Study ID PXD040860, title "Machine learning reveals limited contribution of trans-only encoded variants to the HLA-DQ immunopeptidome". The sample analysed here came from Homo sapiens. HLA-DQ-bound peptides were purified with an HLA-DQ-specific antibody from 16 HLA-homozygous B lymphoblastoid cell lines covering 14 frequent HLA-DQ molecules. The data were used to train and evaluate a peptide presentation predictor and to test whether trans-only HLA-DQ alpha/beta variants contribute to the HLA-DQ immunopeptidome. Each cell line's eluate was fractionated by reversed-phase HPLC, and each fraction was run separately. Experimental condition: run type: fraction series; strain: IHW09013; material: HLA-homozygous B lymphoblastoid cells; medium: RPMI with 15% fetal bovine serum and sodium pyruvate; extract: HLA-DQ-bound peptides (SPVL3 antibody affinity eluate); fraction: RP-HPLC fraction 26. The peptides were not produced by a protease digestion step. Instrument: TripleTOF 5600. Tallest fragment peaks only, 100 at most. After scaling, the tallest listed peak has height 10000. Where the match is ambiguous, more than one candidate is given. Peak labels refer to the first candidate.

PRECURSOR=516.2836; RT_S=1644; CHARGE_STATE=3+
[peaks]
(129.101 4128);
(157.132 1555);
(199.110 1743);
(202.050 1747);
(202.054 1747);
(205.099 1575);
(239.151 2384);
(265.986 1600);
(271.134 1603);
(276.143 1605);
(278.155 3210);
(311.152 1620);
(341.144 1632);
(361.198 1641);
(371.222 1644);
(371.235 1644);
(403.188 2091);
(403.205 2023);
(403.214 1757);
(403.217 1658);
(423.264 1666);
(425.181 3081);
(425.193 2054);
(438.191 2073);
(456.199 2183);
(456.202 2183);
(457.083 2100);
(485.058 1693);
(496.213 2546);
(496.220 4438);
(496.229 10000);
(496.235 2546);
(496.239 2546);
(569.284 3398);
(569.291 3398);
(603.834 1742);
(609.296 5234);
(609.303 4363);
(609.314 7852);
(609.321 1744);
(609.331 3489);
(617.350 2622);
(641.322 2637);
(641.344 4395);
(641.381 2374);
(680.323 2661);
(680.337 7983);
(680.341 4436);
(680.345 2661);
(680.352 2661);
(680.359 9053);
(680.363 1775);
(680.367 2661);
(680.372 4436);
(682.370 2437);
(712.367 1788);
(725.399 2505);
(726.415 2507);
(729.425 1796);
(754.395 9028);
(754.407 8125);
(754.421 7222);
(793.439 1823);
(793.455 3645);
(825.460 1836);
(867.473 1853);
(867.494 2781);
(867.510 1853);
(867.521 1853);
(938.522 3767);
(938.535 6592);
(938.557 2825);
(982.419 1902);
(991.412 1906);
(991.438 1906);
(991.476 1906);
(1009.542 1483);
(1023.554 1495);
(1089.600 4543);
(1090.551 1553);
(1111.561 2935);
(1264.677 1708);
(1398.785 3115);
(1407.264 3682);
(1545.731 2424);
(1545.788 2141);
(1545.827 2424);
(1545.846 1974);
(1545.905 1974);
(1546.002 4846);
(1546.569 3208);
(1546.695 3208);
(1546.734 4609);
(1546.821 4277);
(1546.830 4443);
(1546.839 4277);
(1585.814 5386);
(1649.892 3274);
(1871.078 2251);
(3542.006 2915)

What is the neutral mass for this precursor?
By the relation M = (m/z − 1.00728) × 3, M is 1545.829 Da.

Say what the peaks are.
278.155 is y2+, 361.198 is y3-CH4SO+, 425.193 is y3+, 496.229 is y4+, 496.239 is b5-NH3+, 609.314 is y5+, 641.322 is b7+, 680.345 is y6+, 726.415 is a8+, 754.407 is b8+, 793.439 is y7+, 867.494 is b9+, 938.535 is b10+, 1264.677 is y12+, 1546.839 is p+

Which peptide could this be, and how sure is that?
GKPTEGALIALAM[+15.9949]KM
Reliability: 95%
Other candidates: GKPTEGALIALAMKM[+15.9949], probability 5%
The doubt is over which residue is modified.